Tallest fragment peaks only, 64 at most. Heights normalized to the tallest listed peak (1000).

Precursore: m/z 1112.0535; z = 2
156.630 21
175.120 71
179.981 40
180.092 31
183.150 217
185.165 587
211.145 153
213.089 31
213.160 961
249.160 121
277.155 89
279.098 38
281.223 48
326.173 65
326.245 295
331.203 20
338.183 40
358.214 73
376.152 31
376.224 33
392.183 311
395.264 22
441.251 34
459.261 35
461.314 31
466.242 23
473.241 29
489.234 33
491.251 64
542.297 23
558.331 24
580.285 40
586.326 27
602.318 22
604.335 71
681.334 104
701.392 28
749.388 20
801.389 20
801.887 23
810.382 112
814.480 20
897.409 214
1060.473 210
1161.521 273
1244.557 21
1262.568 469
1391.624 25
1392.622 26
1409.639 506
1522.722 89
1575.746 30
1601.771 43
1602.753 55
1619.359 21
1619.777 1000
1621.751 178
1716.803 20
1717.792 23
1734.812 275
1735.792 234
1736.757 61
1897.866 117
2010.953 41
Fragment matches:
175.120,y1+ +R
338.183,y2+ +Y
466.242,y3+ +Q
580.285,y4+ +N
681.334,y5+ +T
810.382,y6+ +E
897.409,y7+ +S
1060.473,y8+ +Y
1161.521,y9+ +T
1262.568,y10+ +T
1409.639,y11+ +F
1522.722,y12+ +I
1619.777,y13+ +P
1734.812,y14+ +D
1897.866,y15+ +Y
2010.953,y16+ +L
213.160,b2+ +IV
326.245,b3+ +L
604.335,b5+ +YD
701.392,b6+ +P
814.480,b7+ +I
1244.557,y10-H2O+
1391.624,y11-H2O+
1392.622,y11-NH3+
1601.771,y13-H2O+
1602.753,y13-NH3+
801.389,y13-H2O++
1716.803,y14-H2O+
586.326,b5-H2O+
185.165,a2+
183.150,int. PI-CO
211.145,int. PI
213.089,int. DP
249.160,int. LY-CO
277.155,int. LY
279.098,int. YD
326.173,int. DPI
358.214,int. PIF
376.152,int. YDP
376.224,int. VLY
392.183,int. LYD
459.261,int. PIFT
473.241,int. DPIF
489.234,int. LYDP
491.251,int. VLYD
801.887,y13-H2O++ iso1
1717.792,y14-H2O+ iso1
Candidates:
1) IVLYDPIFTTYSETNQYR, probability 99%
Cleavages seen: 16 of 17
Protein match: Carboxypeptidase Q (101744086, A0A8R2ALN5)
Neutral mass: 2222.092 Da

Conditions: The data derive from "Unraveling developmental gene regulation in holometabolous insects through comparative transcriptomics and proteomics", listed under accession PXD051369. The specimen is from Bombyx mori. Digestion enzyme: trypsin. Instrument = Orbitrap Exploris 480; fragmentation = HCD.